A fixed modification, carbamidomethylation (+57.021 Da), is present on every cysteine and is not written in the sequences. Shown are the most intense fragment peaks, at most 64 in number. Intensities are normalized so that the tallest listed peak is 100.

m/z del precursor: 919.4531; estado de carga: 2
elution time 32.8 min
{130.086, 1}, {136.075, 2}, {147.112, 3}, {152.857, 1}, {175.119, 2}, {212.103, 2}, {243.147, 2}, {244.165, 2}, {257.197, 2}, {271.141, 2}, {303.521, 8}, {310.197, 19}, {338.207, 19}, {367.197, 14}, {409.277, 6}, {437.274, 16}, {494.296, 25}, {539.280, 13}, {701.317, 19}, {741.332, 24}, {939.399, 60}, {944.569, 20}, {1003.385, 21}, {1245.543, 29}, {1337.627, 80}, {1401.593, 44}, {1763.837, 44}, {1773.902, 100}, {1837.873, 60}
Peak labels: 147.11 [y1 +K] | 367.20 [y3 +GY] | 539.28 [y5 +TA] | 741.33 [y7 +SD] | 1245.54 [y11] | 701.32 [y13++ +GV] | 338.21 [b3 +[-17.0265]-QLI] | 437.27 [b4 +V] | 494.30 [b5 +G] | 130.09 [y1-NH3] | 939.40 [y9-CH4SO] | 1337.63 [y13-CH4SO] | 409.28 [a4] | 271.14 [GVN internal] | 136.08 [Imm-Y]
Candidate sequences: {"[-17.0265]-QLIVGVNKM[+15.9949]DSDTAGYK": 0.99}
Modifications: cyclisation to pyroglutamate on the N-terminus and oxidation on M9
Explained intensity: 49%
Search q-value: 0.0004
Precursor neutral mass: 1836.892 Da

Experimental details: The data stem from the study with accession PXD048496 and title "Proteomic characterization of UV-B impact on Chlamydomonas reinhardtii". The biological material was derived from Chlamydomonas reinhardtii. Recorded for this sample: material: cells, membrane-enriched pellet; treatment: control (UV-B blocked); time: 16 h; medium: High Salt Medium. The proteins were cleaved with trypsin. Run on Q Exactive HF.